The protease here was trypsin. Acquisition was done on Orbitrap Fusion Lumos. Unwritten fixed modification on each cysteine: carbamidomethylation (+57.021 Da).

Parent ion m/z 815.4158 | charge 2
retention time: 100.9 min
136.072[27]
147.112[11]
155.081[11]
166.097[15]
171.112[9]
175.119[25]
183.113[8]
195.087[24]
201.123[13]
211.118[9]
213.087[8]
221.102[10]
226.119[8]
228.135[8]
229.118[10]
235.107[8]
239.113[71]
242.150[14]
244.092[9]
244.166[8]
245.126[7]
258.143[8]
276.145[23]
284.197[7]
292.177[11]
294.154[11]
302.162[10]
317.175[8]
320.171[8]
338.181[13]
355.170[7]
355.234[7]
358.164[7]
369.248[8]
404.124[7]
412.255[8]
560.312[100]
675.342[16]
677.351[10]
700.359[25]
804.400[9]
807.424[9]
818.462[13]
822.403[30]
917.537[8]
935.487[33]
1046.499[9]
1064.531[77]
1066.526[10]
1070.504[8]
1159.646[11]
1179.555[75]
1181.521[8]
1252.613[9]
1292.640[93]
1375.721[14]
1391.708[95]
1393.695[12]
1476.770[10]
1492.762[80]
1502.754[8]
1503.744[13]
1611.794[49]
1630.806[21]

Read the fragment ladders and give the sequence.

Precursor m/z 815.4158 at 2+ works out to 1628.817 Da neutral mass.

y ladder (C-terminus first), start = water + proton (19.018):
y1 175.119: +156.101 = R
y ion 560.312: +385.193 = a stretch that the mass alone does not identify
y ion 675.342: +115.030 = D
y ion 822.403: +147.061 = F
y ion 935.487: +113.084 = L/I
y ion 1064.531: +129.044 = E
y ion 1179.555: +115.024 = D
y ion 1292.640: +113.085 = L/I
y ion 1391.708: +99.068 = V
y ion 1492.762: +101.054 = T
The gap from the last y ion to the whole peptide (MH+) is 137.06, which corresponds to H

b series, read from the N-terminus, starting from a proton (1.007):
b2 239.113: +238.106 = a gap consistent with H + T
b3 338.181: +99.068 = V
b ion 1070.504: +732.323 = a stretch that the mass alone does not identify

These steps get as far as HTVLDELFD[gap 385.193]R, leaving the gaps open. Read L as L or I.

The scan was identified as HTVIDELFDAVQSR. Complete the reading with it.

385.193 Da is AVQS, whose residues add up to 385.196.
Total: 1628.816 Da calculated, 1628.817 Da from the precursor.

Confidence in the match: 0.99
Fragment ions: int. AV = 171.11 | y1 = 175.12 | int. TV-H2O = 183.11 | int. TV = 201.12 | a2 = 211.12 | b2-H2O = 221.10 | int. ID = 229.12 | b2 = 239.11 | y2-NH3 = 245.13 | b3-H2O = 320.17 | b3 = 338.18 | y5 = 560.31 | y6 = 675.34 | y7-H2O = 804.40 | y7 = 822.40 | y8 = 935.49 | y9 = 1064.53 | b9 = 1070.50 | y10 = 1179.56 | y11 = 1292.64 | y12 = 1391.71 | y13 = 1492.76